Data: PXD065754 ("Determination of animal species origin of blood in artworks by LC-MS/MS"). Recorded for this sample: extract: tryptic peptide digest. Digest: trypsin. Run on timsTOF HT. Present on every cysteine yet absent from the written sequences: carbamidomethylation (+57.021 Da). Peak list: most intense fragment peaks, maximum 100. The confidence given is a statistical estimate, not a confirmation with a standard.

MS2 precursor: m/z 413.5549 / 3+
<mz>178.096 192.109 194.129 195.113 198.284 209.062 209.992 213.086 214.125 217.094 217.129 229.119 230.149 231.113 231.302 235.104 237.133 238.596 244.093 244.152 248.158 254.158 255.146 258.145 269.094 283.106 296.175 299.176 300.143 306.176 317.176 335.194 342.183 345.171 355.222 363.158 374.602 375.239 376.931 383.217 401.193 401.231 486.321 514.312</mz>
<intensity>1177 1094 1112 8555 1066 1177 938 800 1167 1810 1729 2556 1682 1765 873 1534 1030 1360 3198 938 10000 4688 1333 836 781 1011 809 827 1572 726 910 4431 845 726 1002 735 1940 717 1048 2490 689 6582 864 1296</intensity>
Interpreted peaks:
| m/z | ion |
|---|---|
| 248.158 | y2 +TK |
| 335.194 | y3 +S |
| 254.158 | b2 +RP |
| 401.231 | b3 +F |
| 514.312 | b4 +L |
| 230.149 | y2-H2O |
| 317.176 | y3-H2O |
| 237.133 | b2-NH3 |
| 383.217 | b3-H2O |
| 192.109 | b3-H2O++ |
| 229.119 | internal LD |
| 244.093 | internal DQ |
Peptide: RPFLDQFSTK
Match confidence: 95%
PTMs: none; Chemical formula: C57H87N15O16; Mass error: -2.1 ppm; Matched intensity: 48%; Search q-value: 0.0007; Termini: one end was not made by the enzyme; Order taken from the database: R1-P2, D5-F7, T9-K10